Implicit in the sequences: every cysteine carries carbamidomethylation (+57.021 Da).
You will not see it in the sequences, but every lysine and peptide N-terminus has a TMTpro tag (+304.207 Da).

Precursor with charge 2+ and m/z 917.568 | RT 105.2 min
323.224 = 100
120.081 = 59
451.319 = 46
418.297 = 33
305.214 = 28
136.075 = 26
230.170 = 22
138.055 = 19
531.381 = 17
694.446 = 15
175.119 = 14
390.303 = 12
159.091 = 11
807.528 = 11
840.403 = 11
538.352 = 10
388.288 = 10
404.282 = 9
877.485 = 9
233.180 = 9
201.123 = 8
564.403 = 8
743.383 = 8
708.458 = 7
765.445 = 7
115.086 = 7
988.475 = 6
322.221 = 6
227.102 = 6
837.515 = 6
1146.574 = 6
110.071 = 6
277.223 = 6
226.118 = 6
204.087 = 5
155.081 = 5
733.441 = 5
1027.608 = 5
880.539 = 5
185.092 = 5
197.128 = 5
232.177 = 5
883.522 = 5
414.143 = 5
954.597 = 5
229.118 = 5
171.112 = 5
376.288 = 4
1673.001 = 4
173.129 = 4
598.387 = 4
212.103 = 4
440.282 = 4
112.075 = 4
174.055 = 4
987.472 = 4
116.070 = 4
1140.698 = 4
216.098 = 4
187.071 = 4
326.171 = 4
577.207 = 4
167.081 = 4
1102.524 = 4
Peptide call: LIYLFTAGLSK
Estimated probability: 99%
PTMs: only the fixed ones
Elemental formula: C76[13C]14H146N14[15N]4O21
Share of listed intensity explained: 41%
Cleavages seen: 8 of 10
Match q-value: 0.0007
Protein: Stabilin-1 (STAB1, Q9NY15)
Location: 559-569
Species: Homo sapiens
Neutral mass: 1833.121 Da
Fragment assignments: 451.319 is y1 | 538.352 is y2 | 708.458 is y4 | 880.539 is y6 | 1027.608 is y7 | 1140.698 is y8 | 418.297 is b1 | 531.381 is b2 | 694.446 is b3 | 807.528 is b4 | 954.597 is b5 | 390.303 is a1 | 120.081 is imm F | 136.075 is imm Y | 305.214 is tag ion

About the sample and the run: The sample was prepared from Homo sapiens. Protein cleavage by trypsin. Fragmentation by HCD; spectra measured on Orbitrap Exploris 480.